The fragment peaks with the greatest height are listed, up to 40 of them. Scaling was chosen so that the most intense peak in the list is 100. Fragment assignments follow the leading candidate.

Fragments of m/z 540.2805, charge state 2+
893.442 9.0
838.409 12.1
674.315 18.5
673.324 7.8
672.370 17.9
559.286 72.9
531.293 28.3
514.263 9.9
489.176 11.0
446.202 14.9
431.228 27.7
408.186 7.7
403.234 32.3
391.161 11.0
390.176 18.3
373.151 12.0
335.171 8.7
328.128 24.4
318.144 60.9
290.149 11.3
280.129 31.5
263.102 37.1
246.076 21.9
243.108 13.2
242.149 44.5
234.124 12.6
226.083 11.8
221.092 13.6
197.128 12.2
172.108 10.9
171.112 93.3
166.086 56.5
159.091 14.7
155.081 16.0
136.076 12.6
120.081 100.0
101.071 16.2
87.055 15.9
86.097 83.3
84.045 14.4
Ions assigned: immonium F (120.08) | b2+ (171.11) | immonium L/I (86.10) | b6+ (559.29) | internal-PGY (318.14) | y1+ (166.09) | b3+ (242.15) | y2-NH3+ (263.10) | y2+ (280.13) | a6+ (531.29) | internal-PGYI (431.23) | y3-H2O+ (390.18) | b7+ (672.37) | immonium Q (101.07) | internal-PG (155.08) | immonium N (87.06) | immonium Q-NH3 (84.05) | internal-GY (221.09) | internal-QN (243.11) | immonium Y (136.08) | y7+ (838.41) | y3-NH3+ (391.16) | internal-PGYIQN (673.32) | y3+ (408.19)
Putative peptide: LGAPGYIQNF (0.99)
Modifications: none; Formula: C51H74N12O14; Theoretical neutral mass: 1078.5447 Da; Matched intensity: 77%; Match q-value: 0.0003; Protein's organism: Sordaria macrospora; Residues whose order the peaks leave open: L1-G2, P4-Y6

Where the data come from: Source organism: Sordaria macrospora. The sample: strain: R19027 (wild type); genotype: wild type; genome: PRJNA391581; material: mycelium; time: 7 days; medium: BMM liquid medium; method: trypsin digestion, pH 8. Peptides were generated by digestion with trypsin.